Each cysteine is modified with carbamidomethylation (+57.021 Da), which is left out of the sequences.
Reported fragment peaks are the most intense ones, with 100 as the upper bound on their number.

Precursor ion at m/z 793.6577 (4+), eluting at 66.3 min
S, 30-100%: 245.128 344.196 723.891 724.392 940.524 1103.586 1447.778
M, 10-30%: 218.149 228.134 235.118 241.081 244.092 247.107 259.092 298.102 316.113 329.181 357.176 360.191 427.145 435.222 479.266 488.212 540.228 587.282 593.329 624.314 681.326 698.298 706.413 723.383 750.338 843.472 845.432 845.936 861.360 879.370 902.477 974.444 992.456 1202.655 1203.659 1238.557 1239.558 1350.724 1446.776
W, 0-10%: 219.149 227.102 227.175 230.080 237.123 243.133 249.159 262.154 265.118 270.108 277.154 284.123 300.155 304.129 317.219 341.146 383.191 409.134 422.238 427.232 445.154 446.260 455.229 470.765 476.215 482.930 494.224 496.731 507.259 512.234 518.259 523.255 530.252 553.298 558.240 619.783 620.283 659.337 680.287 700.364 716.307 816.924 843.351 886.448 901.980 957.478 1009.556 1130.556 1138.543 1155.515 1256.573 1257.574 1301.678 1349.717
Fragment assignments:
  218.149 y2 +AK
  317.219 y3 +V
  446.260 y4 +E
  593.329 y5 +F
  706.413 y6 +L
  843.472 y7 +H
  422.238 y7++
  940.524 y8 +P
  470.765 y8++
  1103.586 y9 +Y
  1202.655 y10 +V
  1349.717 y11 +F
  1446.776 y12 +P
  723.891 y12++
  482.930 y12+++
  816.924 y14++ +GE
  845.432 y15++ +G
  901.980 y16++ +L
  316.113 b3 +EGE
  445.154 b4 +E
  558.240 b5 +L
  716.307 b7 +GT
  879.370 b8 +Y
  992.456 b9 +L
  1155.515 b10 +Y
  1256.573 b11 +T
  298.102 b3-H2O
  427.145 b4-H2O
  540.228 b5-H2O
  698.298 b7-H2O
  861.360 b8-H2O
  974.444 b9-H2O
  1238.557 b11-H2O
  227.102 internal-EP
  227.175 internal-IL
  228.134 internal-LGG
  235.118 internal-PH
  237.123 internal-TY-CO
  241.081 internal-EE-H2O
  243.133 internal-EL
  244.092 internal-GGE
  245.128 internal-PF
  247.107 internal-TY-H2O
  249.159 internal-YL-CO
  259.092 internal-EE
  265.118 internal-TY
  277.154 internal-YL
  284.123 internal-GEP
  300.155 internal-ELG
  341.146 internal-GGEP
  344.196 internal-PFV
  357.176 internal-LGGE
  360.191 internal-VYP
  435.222 internal-LGTY
  507.259 internal-PFVY
  624.314 internal-PHLFE
  723.383 internal-PHLFEV
  724.392 y12++ isotope
  845.936 y15++ isotope
  902.477 y16++ isotope
  1203.659 y10 isotope
  1239.558 b11-H2O isotope
  1257.574 b11 isotope
  1350.724 y11 isotope
  1447.778 y12 isotope
Best hit: EGEELGTYLYTILGGEPFVYPHLFEVAK
Confidence: fairly confident, 90%
Lower-ranked matches: -
Chemical formula: C151H219N31O44
Calculated mass: 3170.5852 Da
Error: +5.2 ppm
Share of listed intensity explained: 82%
Cleavages seen: 22 of 27
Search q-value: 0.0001
Protein's organism: Coprothermobacter proteolyticus
Stretches of unproven order: E1-E3, G6-T7, G15-E16, A27-K28

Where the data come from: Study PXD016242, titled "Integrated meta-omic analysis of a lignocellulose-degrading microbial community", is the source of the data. Cells separated from substrate by centrifugation, bead-beating lysis, SDS-PAGE with each lane cut into 16 slices, in-gel trypsin digestion, C18 desalting; nanoLC-MS/MS on Q Exactive, 90 min gradient, data-dependent top-10, label-free quantification. Conditions of this sample: organism: SEM1b microbial consortium (Ruminiclostridium thermocellum, Coprothermobacter proteolyticus, Methanothermobacter thermautotrophicus and others); material: cells from culture; medium: spruce cellulose medium; time: 18 h. Digested with trypsin. Setup: Q Exactive, HCD.